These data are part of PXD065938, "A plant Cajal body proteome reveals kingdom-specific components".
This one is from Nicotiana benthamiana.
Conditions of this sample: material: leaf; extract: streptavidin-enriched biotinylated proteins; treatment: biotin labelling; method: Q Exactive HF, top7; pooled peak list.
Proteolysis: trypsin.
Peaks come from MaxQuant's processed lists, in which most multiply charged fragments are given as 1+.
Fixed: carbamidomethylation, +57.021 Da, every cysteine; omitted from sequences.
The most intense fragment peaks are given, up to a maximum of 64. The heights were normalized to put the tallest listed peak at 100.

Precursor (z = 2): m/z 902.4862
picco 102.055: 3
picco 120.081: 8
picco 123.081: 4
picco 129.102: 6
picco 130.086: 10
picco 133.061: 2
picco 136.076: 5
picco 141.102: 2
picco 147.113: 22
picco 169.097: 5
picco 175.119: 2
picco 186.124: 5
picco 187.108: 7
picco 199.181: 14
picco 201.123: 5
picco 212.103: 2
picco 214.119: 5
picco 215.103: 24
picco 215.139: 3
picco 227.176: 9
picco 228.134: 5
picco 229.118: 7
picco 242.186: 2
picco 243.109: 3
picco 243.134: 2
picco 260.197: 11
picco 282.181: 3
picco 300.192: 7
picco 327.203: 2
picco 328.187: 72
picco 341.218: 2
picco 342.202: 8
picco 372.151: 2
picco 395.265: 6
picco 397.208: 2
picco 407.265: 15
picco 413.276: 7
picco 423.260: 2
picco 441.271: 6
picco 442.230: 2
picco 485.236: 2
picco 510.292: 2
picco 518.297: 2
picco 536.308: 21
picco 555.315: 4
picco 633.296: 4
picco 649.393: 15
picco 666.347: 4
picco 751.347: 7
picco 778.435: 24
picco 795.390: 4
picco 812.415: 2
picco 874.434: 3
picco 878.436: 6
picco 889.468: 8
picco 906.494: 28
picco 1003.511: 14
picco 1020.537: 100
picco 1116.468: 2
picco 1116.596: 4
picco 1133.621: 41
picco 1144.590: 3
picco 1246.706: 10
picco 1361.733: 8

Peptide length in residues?
15 residues.

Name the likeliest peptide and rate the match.
QSKVDLLNQEIEFLK - 90%

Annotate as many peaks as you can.
102.055 -> imm E, 120.081 -> imm F, 129.102 -> y1-H2O, 130.086 -> y1-NH3, 147.113 -> y1, 187.108 -> int(VD-CO), 199.181 -> int(LL-CO), 201.123 -> int(DL-CO), 215.103 -> int(VD), 215.139 -> int(EI-CO), 227.176 -> int(LL), 228.134 -> int(LN), 229.118 -> int(DL), 242.186 -> y2-H2O, 243.109 -> int(NQ), 243.134 -> int(EI), 260.197 -> y2, 328.187 -> int(VDL), 341.218 -> int(LLN), 342.202 -> int(DLL), 372.151 -> int(NQE), 407.265 -> y3, 441.271 -> int(VDLL), 485.236 -> int(LNQE), 518.297 -> y4-H2O, 536.308 -> y4, 649.393 -> y5, 778.435 -> y6, 889.468 -> y7-NH3, 906.494 -> y7, 1003.511 -> y8-NH3, 1020.537 -> y8, 1116.596 -> y9-NH3, 1133.621 -> y9, 1246.706 -> y10, 1361.733 -> y11